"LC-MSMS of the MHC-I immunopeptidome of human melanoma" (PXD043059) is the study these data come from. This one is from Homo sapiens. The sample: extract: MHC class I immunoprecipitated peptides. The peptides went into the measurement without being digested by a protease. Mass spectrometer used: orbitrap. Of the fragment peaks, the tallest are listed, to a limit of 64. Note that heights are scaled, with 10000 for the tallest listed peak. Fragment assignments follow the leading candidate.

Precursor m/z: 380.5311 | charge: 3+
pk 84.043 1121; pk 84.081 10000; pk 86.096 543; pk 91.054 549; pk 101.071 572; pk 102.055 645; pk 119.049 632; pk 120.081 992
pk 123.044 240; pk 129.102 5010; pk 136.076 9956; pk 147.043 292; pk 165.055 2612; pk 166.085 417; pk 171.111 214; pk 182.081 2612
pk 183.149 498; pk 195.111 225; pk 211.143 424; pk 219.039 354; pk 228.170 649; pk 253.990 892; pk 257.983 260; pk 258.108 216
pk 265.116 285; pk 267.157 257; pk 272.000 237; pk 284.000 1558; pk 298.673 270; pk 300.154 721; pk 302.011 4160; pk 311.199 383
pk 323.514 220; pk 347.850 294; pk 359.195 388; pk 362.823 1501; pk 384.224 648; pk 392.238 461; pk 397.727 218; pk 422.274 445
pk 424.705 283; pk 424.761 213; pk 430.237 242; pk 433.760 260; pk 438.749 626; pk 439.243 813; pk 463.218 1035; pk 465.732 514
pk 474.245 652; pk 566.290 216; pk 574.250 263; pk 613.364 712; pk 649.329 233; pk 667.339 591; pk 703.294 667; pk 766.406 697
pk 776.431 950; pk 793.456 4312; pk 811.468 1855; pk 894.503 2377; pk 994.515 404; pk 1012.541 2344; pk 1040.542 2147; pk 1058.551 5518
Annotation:
y1 182.08
b2 228.17
b5 613.36
b7 811.47
y2-CH4SO 265.12
y4-CH4SO 463.22
b2-NH3 211.14
b5-NH3^2 298.67
b7-H2O 793.46
b7-NH3^2 397.73
b8-CH4SO 894.50
precursor-CH4SO^3 359.20
E-H2O immonium 84.04
K-NH3 immonium 84.08
Q immonium 101.07
E immonium 102.06
Y immonium 136.08
Matches:
#1 KVKQEPTM(+15.99)Y (prob. 99%)
Monoisotopic mass: 1138.5692 Da; Share of listed intensity explained: 47%; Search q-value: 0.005; From protein: ETS translocation variant 5 (ETV5, P41161); Precursor neutral mass: 1138.571 Da; Residues the ladder does not order: K1-V2, K3-E5, P6-T7